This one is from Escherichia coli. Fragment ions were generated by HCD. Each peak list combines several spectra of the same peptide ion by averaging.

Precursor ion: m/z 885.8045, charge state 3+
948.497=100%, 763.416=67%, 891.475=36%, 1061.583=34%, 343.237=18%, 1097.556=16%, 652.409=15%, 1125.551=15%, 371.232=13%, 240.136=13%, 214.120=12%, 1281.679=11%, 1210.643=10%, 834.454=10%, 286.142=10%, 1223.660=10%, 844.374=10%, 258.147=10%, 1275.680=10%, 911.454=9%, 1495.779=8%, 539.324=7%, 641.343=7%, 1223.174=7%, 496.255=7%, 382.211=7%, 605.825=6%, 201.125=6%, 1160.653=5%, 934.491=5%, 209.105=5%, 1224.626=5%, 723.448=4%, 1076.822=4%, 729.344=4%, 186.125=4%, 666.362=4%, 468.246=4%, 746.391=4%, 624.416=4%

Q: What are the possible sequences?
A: VTGLPAIADDSGLAVDVLGGAPGIYSAR
Probability correct: 99%

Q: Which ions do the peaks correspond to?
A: 948.50 is y10 | 763.42 is y7 | 891.48 is y9 | 1061.58 is y11 | 343.24 is a4 | 1097.56 is b12 | 652.41 is b7 | 371.23 is b4 | 240.14 is b3-H2O | 1281.68 is b14 | 1210.64 is b13 | 834.45 is y8 | 286.14 is int. AVD | 258.15 is b3 | 1275.68 is y13 | 1495.78 is b16 | 539.32 is b6 | 496.26 is y4 | 382.21 is y7++ | 201.13 is b2 | 1160.65 is y12 | 723.45 is b8 | 666.36 is y6 | 468.25 is int. PAIAD | 746.39 is y7-NH3 | 624.42 is a7

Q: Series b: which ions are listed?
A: b2, b3, b4, b6, b7, b8, b12, b13, b14 and b16.

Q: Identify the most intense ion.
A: The signal at m/z 948.497 is annotated y10: the last 10 residues (GGAPGIYSAR), charge 1+.

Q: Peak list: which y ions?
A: y4, y6, y7, y8, y9, y10, y11, y12 and y13.